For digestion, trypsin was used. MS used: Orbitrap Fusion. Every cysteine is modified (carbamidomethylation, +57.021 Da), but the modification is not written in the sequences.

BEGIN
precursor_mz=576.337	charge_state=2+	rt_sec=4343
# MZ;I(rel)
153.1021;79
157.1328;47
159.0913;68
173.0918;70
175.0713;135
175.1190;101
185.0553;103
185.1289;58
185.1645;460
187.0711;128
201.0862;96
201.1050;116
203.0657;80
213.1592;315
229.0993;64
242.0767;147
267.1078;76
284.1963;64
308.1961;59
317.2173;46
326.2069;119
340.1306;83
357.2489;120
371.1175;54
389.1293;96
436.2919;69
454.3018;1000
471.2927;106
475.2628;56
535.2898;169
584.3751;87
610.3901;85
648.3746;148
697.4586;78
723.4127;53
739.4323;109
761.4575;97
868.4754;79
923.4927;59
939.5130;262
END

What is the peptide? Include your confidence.
VLAEEGVPPLK (0.99)

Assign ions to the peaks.
454.3018 → y(4)
185.1645 → a(2)
213.1592 → b(2)
939.5130 → y(9)
187.0711 → internal-EG
357.2489 → y(3)
739.4323 → y(7)
201.0862 → internal-AE
610.3901 → y(6)
868.4754 → y(8)
173.0918 → internal-AE-CO
436.2919 → y(4)-H2O
284.1963 → b(3)
308.1961 → internal-PPL
185.1289 → internal-LA
157.1328 → internal-LA-CO
Probable co-eluting peptide: DSGELIAM(ox)AVK, 2+, precursor 575.29. Ions: b(2) 203.0657, y(3) 317.2173, b(4) 389.1293, y(5) 535.2898, y(6) 648.3746, y(7) 761.4575